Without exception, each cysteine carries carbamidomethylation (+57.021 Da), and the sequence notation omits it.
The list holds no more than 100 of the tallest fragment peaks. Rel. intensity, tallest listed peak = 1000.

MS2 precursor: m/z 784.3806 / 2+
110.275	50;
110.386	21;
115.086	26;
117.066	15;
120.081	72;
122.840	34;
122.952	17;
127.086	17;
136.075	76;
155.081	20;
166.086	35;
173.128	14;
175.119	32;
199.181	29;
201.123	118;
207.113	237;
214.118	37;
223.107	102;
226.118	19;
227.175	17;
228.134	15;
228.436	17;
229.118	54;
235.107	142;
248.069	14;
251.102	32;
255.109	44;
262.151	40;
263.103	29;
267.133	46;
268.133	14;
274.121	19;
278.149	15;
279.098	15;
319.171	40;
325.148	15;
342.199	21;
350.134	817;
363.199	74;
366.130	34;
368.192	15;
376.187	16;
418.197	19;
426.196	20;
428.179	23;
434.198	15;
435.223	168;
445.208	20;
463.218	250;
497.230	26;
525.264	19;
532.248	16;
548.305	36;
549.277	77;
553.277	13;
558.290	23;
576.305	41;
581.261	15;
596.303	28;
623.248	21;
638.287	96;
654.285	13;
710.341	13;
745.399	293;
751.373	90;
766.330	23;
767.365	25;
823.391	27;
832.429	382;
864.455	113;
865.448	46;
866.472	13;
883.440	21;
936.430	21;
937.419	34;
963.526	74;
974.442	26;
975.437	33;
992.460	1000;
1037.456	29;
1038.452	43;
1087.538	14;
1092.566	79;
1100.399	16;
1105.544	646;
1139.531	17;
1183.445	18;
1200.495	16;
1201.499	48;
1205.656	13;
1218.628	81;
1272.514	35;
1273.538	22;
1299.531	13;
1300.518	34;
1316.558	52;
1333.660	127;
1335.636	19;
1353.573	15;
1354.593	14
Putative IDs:
- SFDIICSPVWTSR (confidence 99%)
PTMs: only the fixed ones
Intensity explained: 71%
Bonds covered: 10 of 12
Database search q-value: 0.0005
From protein: Collagen type XII alpha 1 chain (Col12a1, A0A0G2KAJ7)
Residues: 2706-2718
Species: Rattus norvegicus
Precursor neutral mass: 1566.747 Da
Cleavage: one end was not made by the enzyme
Order taken from the database: S1-F2, P8-V9
Assignments: immonium F = 120.081; y1 = 175.119; II-CO internal = 199.181; DI-CO internal = 201.123; a2 = 207.113; II internal = 227.175; DI internal = 229.118; b2 = 235.107; CS internal = 248.069; y2 = 262.151; FD internal = 263.103; IC internal = 274.121; DII internal = 342.199; b3 = 350.134; y3 = 363.199; FDI internal = 376.187; a4 = 435.223; b4-H2O = 445.208; b4 = 463.218; y4-NH3 = 532.248; a5 = 548.305; y4 = 549.277; y9^2 = 553.277; b5-H2O = 558.290; b5 = 576.305; y6 = 745.399; y7 = 832.429; y8-H2O = 974.442; y8-NH3 = 975.437; y8 = 992.460; y9-H2O = 1087.538; y9 = 1105.544; y10 = 1218.628; y11 = 1333.660

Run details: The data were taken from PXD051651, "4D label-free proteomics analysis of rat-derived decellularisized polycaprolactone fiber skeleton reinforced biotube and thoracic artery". Taxonomy: Rattus norvegicus. The study profiles the proteins in two decellularized rat-derived scaffolds to judge their capacity to induce vascular regeneration as vascular grafts. It compares a decellularized polycaprolactone fiber skeleton reinforced biotube with decellularized thoracic artery using label-free proteomics. Recorded for this sample: material: decellularized polycaprolactone fiber reinforced biotube. For digestion, trypsin was used. Tandem mass spectra were obtained on Orbitrap Fusion by means of HCD fragmentation.